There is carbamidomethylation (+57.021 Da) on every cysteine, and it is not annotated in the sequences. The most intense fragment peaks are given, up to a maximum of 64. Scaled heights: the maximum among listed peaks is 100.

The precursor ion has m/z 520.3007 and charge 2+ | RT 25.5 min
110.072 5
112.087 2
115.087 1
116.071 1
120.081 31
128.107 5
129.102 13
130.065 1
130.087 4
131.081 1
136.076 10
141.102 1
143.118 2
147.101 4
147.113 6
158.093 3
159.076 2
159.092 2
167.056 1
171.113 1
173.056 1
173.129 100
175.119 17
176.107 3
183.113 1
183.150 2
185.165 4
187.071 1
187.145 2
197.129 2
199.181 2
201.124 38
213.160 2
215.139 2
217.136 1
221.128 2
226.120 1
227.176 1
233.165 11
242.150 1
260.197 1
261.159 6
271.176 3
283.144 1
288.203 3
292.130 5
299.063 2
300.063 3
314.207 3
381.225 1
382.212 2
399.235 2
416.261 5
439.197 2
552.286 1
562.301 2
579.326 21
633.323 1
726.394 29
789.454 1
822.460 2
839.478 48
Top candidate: TVLFYQLR - high, 99%
Molecular formula: C50H78N12O12
Calculated mass: 1038.5862 Da
Precursor error: +0.6 ppm
Bonds covered: 6 of 7
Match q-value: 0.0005
Ions assigned:
a2+	173.13
y6+	839.48
b2+	201.12
F immonium	120.08
y5+	726.39
y4+	579.33
y1+	175.12
internal LF-CO	233.17
Y immonium	136.08
internal LF	261.16
y3+	416.26
internal YQ	292.13
internal VL-CO	185.17
y1-NH3+	158.09
b3+	314.21
y2-NH3+	271.18
y2+	288.20
y3-NH3+	399.24
internal VL	213.16
y4-NH3+	562.30
y6-NH3+	822.46
internal FYQ	439.20
R-NH3 immonium	112.09
b2-H2O+	183.11
internal LFYQ	552.29
internal QL	242.15

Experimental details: Peptides were generated by digestion with trypsin. The data come from Q Exactive.